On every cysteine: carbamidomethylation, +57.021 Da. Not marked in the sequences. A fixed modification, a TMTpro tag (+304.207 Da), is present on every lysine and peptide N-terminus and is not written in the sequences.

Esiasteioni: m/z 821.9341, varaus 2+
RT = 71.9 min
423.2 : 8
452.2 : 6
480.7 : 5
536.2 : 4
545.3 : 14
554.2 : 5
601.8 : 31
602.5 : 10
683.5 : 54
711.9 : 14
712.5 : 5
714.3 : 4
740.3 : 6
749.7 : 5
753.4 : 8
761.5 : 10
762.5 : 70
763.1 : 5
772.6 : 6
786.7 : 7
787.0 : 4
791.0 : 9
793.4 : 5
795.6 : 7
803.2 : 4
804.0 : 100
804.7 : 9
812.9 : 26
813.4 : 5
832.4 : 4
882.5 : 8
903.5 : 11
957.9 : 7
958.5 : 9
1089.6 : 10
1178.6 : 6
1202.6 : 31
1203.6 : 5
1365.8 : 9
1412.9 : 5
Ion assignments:
423.2: y4-18
536.2: y5-18
554.2: y5
683.5: y6
740.3: y7
761.5: b5
793.4: y8-18
812.9: parent-18^2
832.4: b6
882.5: y9
903.5: b7
1089.6: b9
1202.6: b10
1203.6: b10 M+1
1365.8: b11
Leading candidate: NGTLAAAGELYGTT
Estimated confidence: confident, 99%
Formula: C65[13C]7H116N16[15N]2O25 | Theoretical neutral mass: 1641.8535 Da | Bonds covered: 7 of 13 | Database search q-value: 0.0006 | Source protein: Neutral metalloproteinase (KY5_5586c, A0A291QGJ2) | Protein's organism: Streptomyces formicae | Precursor neutral mass: 1641.854 Da | Termini: one end was not made by the enzyme | Order taken from the database: N1-A5, G12-T14

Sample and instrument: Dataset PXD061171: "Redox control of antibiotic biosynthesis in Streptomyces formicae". This one is from Streptomyces formicae. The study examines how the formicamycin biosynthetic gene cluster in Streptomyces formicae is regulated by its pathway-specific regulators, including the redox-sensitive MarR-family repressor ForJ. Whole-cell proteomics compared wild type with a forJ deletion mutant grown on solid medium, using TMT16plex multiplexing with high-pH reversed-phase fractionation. Sample details: material: whole-cell biomass; medium: SFM agar; time: 5 days growth. The enzyme used for digestion was trypsin. Instrument: Orbitrap Eclipse; fragmentation: CID. MS2 resolution: low (0.5 m/z tolerance).